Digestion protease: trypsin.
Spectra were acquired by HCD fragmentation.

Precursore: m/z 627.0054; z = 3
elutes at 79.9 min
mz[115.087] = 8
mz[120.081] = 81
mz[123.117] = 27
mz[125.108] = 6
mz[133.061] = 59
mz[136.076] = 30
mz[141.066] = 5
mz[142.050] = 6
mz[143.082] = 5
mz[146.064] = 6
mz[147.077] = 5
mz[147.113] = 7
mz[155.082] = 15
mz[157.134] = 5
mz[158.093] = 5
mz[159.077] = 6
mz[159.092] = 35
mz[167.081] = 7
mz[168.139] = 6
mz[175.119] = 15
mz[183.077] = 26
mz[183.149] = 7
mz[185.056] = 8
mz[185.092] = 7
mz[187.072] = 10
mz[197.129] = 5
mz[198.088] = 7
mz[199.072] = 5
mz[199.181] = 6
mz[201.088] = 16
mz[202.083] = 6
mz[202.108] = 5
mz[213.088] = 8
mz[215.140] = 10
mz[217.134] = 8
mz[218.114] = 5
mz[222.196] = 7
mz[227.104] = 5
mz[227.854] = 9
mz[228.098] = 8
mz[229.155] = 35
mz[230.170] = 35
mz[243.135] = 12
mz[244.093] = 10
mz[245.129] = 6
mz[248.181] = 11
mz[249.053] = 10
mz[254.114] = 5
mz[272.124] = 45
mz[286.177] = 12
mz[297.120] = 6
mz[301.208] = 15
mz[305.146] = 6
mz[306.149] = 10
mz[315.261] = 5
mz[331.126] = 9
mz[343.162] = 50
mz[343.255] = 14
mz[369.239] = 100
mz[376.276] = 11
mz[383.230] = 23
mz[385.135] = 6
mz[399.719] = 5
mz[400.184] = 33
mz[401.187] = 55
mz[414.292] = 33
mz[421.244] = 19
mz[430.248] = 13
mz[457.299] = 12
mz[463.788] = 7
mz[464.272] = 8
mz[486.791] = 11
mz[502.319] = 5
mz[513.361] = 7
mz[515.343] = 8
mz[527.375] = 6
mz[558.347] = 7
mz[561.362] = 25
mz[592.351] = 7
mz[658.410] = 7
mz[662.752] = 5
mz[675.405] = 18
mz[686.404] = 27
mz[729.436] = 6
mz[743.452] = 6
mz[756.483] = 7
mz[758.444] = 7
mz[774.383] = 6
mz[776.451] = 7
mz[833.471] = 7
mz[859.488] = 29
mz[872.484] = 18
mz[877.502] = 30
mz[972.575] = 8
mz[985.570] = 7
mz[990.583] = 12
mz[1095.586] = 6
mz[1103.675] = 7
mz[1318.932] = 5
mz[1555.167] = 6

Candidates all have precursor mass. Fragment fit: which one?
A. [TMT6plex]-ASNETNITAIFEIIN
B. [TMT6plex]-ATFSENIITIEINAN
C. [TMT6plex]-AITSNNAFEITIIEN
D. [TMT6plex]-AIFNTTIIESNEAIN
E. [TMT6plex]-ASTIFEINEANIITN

It's D: [TMT6plex]-AIFNTTIIESNEAIN. Ion matches (b and y): 2 for A, 2 for B, 4 for C, 9 for D and 2 for E.

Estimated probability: 99%
Assignments:
ion	m/z
immonium F	120.081
y1+	133.061
tag ion	230.170
b1+	301.208
ESN internal	331.126
b2+	414.292
b3+	561.362
b4+	675.405
b5-H2O+	758.444
b5+	776.451
b6-H2O+	859.488
b6+	877.502
b7-H2O+	972.575
b7+	990.583
b8+	1103.675